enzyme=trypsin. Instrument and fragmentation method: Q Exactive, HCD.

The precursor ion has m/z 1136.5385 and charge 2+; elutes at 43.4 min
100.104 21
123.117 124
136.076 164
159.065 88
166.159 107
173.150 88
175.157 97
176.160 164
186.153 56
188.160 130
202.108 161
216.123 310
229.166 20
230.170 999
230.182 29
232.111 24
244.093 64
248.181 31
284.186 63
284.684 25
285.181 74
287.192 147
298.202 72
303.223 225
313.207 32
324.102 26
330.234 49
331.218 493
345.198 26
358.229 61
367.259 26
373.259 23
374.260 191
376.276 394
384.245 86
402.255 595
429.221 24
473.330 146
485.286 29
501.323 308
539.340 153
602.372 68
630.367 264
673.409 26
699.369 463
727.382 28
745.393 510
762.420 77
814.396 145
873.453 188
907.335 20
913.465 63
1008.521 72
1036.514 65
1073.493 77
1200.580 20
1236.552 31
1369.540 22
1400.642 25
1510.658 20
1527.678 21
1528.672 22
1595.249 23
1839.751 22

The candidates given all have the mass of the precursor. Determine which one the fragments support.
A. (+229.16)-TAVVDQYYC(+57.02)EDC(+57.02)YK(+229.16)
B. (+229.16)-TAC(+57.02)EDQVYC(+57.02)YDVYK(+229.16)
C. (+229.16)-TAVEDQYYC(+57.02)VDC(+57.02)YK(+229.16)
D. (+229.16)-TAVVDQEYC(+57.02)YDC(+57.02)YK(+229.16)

C, (+229.16)-TAVEDQYYC(+57.02)VDC(+57.02)YK(+229.16). For the b and y ions, the match counts are 7 for A, 4 for B, 15 for C and 7 for D.

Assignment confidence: 99%
Labelled peaks: 136.076 -> immonium Y | 230.170 -> whole tag | 244.093 -> internal DQ | 303.223 -> a1 | 324.102 -> internal YC(+57.02) | 331.218 -> b1 | 374.260 -> a2 | 376.276 -> y1 | 384.245 -> b2-H2O | 402.255 -> b2 | 473.330 -> a3 | 501.323 -> b3 | 539.340 -> y2 | 602.372 -> a4 | 630.367 -> b4 | 699.369 -> y3 | 727.382 -> b5-H2O | 745.393 -> b5 | 814.396 -> y4 | 873.453 -> b6 | 913.465 -> y5 | 1008.521 -> a7 | 1036.514 -> b7 | 1073.493 -> y6 | 1236.552 -> y7 | 1510.658 -> y9-NH3 | 1527.678 -> y9 | 1528.672 -> y9 iso1